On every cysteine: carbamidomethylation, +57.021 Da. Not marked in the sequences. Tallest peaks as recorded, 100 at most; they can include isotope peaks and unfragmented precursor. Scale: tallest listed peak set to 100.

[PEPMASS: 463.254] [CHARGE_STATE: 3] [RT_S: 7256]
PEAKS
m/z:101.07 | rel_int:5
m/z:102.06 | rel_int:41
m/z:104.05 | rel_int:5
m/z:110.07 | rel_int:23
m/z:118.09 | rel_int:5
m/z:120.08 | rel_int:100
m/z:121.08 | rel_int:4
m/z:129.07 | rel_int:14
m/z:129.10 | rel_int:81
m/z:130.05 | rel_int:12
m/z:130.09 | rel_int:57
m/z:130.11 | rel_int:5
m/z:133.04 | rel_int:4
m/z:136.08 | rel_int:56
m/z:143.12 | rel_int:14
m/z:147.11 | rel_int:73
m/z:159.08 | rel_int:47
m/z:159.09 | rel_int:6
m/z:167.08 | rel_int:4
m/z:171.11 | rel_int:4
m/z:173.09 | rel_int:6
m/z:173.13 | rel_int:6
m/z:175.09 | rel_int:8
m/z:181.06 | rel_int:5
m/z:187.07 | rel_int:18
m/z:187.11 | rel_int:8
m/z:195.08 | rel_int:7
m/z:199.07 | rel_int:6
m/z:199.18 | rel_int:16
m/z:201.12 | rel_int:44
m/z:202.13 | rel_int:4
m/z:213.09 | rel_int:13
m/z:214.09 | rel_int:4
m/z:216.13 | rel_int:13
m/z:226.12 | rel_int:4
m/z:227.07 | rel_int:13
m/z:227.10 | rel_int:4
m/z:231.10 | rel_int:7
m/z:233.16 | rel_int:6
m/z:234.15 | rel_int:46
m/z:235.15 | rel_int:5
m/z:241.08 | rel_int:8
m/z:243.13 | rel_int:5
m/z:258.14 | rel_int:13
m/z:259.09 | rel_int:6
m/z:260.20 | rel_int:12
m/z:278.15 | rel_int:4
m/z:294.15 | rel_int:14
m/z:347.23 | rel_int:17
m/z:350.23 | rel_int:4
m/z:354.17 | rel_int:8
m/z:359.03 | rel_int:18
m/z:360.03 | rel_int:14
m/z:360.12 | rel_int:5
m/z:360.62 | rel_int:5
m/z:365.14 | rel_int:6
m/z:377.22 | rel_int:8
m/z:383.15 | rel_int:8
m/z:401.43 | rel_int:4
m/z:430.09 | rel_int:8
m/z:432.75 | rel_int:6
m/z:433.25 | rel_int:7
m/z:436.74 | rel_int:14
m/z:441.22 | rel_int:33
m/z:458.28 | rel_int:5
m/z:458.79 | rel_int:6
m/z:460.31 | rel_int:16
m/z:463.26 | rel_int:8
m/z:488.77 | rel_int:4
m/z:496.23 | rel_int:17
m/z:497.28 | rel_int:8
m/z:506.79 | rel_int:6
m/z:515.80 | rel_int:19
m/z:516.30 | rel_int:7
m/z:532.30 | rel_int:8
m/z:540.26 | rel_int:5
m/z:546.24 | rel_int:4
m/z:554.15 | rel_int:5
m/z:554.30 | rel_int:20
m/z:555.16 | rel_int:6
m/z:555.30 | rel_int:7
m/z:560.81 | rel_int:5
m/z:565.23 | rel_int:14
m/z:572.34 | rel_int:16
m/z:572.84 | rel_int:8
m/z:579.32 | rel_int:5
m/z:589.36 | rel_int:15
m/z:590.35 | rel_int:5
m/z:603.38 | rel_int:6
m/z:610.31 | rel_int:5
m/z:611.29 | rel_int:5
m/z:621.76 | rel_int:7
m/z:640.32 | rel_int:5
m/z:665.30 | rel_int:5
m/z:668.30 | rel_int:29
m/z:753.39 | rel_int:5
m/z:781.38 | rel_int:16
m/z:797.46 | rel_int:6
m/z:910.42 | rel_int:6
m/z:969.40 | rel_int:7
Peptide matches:
* Q(+0.98)DLDRGLELISK [99%]
Elemental formula: C59H102N16O22
Calculated mass: 1386.7355 Da
From protein: Mitochondrial import receptor subunit TOM70 (TOMM70, O94826)
Location: 525-536
Observed mass: 1386.740 Da
Residues the ladder does not order: Q1-D2, R5-L7
Peak labels:
102.06,a1
129.10,y1-H2O
130.09,y1-NH3
130.11,y1-H2O M+1
147.11,y1
216.13,y2-H2O
227.07,b2-H2O
234.15,y2
235.15,y2 M+1
347.23,y3
458.28,y8++
458.79,y8++ M+1
460.31,y4
463.26,parent+++
506.79,y9-H2O++
515.80,y9++
516.30,y9++ M+1
572.34,y10++
572.84,y10++ M+1
589.36,y5
668.30,b6-H2O
781.38,b7-H2O
910.42,b8-H2O

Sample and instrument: The sample analysed here came from Homo sapiens. Digestion was done with trypsin. Acquired with HCD fragmentation.